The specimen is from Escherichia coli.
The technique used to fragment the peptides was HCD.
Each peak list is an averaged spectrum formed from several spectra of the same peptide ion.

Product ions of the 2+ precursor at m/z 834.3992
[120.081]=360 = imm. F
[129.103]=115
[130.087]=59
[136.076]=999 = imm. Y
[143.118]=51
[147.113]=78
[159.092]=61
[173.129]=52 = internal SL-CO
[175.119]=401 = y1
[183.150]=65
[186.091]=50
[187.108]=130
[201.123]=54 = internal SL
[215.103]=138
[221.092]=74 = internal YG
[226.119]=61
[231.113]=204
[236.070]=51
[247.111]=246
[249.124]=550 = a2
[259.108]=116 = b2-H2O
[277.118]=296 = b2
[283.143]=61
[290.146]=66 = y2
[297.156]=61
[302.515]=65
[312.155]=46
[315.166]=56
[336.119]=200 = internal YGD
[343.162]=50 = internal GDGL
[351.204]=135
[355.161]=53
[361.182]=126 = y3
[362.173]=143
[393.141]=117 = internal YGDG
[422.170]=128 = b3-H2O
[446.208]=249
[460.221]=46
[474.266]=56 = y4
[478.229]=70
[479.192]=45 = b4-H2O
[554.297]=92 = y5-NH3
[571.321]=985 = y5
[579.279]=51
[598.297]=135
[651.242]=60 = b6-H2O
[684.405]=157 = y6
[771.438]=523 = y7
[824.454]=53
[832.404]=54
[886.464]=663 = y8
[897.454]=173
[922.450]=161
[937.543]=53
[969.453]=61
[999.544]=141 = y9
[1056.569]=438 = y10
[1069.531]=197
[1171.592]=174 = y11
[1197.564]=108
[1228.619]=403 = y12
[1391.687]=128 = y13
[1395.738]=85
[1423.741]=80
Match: EFYGDGLDSLPLADR
Estimated confidence: near certain
Formula: C74H110N18O26 | Calculated monoisotopic mass: 1666.7839 Da | Explained intensity: 68% | Cleavages seen: 13 of 14 | Protein match: Aconitate hydratase A (acnA, P25516) | Residues: 286-300 | Stretches of unproven order: E1-F2